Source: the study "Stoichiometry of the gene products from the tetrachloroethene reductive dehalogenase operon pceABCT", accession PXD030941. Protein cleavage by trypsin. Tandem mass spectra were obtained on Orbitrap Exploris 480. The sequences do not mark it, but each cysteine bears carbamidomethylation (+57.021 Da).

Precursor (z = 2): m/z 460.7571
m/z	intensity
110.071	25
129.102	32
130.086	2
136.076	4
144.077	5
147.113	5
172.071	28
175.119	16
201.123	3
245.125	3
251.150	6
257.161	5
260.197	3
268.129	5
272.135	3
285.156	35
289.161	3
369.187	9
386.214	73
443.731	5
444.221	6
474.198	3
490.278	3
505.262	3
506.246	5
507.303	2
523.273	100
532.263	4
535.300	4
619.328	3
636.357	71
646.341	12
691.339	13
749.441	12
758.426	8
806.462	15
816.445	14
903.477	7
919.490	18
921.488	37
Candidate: NGLIHPNR 0.99
Elemental formula: C39H65N15O11 | Theoretical neutral mass: 919.4988 Da | Share of listed intensity explained: 70% | Cleavages seen: 7 of 7 | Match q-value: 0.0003 | Order not fixed by the main ion series: none
Annotation:
110.071	25	imm. H
129.102	32	?
130.086	2	?
136.076	4	?
144.077	5	a2
147.113	5	?
172.071	28	b2
175.119	16	y1
201.123	3	?
245.125	3	?
251.150	6	int(IH)
257.161	5	a3
260.197	3	?
268.129	5	b3-NH3
272.135	3	y2-NH3
285.156	35	b3
289.161	3	y2
369.187	9	y3-NH3
386.214	73	y3
443.731	5	?
444.221	6	?
474.198	3	?
490.278	3	?
505.262	3	y4-H2O
506.246	5	y4-NH3
507.303	2	a5
523.273	100	y4
532.263	4	?
535.300	4	b5
619.328	3	y5-NH3
636.357	71	y5
646.341	12	?
691.339	13	?
749.441	12	y6
758.426	8	?
806.462	15	y7
816.445	14	?
903.477	7	?
919.490	18	?
921.488	37	?